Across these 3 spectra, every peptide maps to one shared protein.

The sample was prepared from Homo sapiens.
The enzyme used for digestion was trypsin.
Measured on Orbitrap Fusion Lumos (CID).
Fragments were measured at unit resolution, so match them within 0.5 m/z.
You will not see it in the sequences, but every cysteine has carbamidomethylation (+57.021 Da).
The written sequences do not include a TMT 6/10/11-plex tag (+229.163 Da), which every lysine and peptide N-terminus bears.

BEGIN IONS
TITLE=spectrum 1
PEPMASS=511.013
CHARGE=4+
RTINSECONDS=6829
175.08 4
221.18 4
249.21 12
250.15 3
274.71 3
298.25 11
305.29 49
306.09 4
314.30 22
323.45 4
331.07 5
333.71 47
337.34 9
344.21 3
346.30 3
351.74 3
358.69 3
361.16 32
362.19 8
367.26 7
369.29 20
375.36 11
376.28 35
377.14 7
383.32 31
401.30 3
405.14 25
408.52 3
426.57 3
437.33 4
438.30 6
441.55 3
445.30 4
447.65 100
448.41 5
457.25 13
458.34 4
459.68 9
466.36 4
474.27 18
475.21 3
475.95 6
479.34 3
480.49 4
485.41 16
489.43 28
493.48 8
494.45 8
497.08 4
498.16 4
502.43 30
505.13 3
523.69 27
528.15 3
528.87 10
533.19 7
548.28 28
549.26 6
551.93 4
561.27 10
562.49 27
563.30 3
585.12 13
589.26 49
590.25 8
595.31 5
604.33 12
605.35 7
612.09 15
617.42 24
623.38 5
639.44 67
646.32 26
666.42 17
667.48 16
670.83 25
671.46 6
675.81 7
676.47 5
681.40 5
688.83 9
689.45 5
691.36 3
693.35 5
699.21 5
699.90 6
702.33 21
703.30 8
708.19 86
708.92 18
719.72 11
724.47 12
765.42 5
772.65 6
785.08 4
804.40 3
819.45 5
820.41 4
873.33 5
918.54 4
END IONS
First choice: LNFSQVHIMDEHWR (confident)
Peak identities: 175.08 y1, 361.16 y2, 314.30 y4^2+, 873.33 y6, 562.49 y8^2+, 375.36 y8^3+, 612.09 y9^2+, 719.72 y11^2+, 457.25 b2, 604.33 b3, 691.36 b4, 819.45 b5, 918.54 b6, 585.12 b8^2+, 708.19 b10^2+, 362.19 y2 isotope, 458.34 b2 isotope, 605.35 b3 isotope

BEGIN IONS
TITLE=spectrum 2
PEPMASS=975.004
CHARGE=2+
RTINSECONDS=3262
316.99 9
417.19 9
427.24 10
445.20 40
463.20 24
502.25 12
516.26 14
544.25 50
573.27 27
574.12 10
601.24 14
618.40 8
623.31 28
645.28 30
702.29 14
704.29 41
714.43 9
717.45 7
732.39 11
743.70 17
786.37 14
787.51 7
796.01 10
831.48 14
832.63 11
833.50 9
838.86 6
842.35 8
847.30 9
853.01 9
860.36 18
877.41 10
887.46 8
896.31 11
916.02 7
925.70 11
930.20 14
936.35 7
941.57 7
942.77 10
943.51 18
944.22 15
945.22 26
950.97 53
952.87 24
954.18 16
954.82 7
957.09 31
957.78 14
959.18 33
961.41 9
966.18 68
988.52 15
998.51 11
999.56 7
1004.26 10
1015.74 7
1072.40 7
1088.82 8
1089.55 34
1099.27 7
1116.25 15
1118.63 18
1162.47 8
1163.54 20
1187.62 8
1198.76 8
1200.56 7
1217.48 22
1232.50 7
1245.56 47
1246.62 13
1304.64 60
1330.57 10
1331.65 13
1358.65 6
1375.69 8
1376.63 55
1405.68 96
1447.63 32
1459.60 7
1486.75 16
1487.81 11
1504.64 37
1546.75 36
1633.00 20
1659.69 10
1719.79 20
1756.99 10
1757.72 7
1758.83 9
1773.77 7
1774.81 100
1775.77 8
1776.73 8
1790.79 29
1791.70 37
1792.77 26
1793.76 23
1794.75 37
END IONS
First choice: SQVTSQQQEMAVLDR (confident)
Peak identities: 502.25 y4, 573.27 y5, 704.29 y6, 961.41 y8, 1089.55 y9, 1217.48 y10, 1304.64 y11, 1405.68 y12, 1504.64 y13, 445.20 b2, 544.25 b3, 645.28 b4, 732.39 b5, 860.36 b6, 988.52 b7, 1245.56 b9, 1376.63 b10, 1447.63 b11, 1546.75 b12, 1659.69 b13, 1774.81 b14, 1072.40 y9-NH3, 1200.56 y10-NH3, 427.24 b2-H2O, 714.43 b5-H2O, 842.35 b6-H2O, 1358.65 b10-H2O, 1757.72 b14-NH3, 417.19 a2, 516.26 a3, 966.18 parent-H2O^2+, 574.12 y5 isotope, 1246.62 b9 isotope, 1758.83 b14-NH3 isotope, 1775.77 b14 isotope

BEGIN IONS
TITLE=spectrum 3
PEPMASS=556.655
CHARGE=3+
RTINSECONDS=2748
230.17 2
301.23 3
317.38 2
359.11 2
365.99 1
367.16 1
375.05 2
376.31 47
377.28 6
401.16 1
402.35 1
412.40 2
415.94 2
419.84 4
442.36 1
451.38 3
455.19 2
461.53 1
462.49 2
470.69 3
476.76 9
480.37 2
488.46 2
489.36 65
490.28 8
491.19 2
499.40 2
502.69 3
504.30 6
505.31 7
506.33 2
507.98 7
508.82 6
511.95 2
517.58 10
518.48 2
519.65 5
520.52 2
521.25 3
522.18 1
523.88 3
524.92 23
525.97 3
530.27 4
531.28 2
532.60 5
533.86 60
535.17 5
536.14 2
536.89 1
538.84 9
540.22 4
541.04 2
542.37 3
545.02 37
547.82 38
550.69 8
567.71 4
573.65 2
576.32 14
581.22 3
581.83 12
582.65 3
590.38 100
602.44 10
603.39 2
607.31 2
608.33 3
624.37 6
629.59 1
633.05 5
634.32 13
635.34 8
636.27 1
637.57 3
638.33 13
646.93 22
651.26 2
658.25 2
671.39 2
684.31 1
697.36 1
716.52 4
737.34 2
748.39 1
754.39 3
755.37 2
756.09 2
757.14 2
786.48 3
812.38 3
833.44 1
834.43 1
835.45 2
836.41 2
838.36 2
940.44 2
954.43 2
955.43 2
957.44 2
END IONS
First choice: HLQDDNNLLK (confident)
Peak identities: 376.31 y1, 489.36 y2, 602.44 y3, 716.52 y4, 608.33 b3, 476.76 b6^2+, 533.86 b7^2+, 590.38 b8^2+, 646.93 b9^2+, 524.92 b7-H2O^2+, 638.33 b9-NH3^2+ or b9-H2O^2+, 550.69 parent-H2O^3+, 377.28 y1 isotope, 490.28 y2 isotope, 603.39 y3 isotope

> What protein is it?
Centriolin (CNTRL, Q7Z7A1).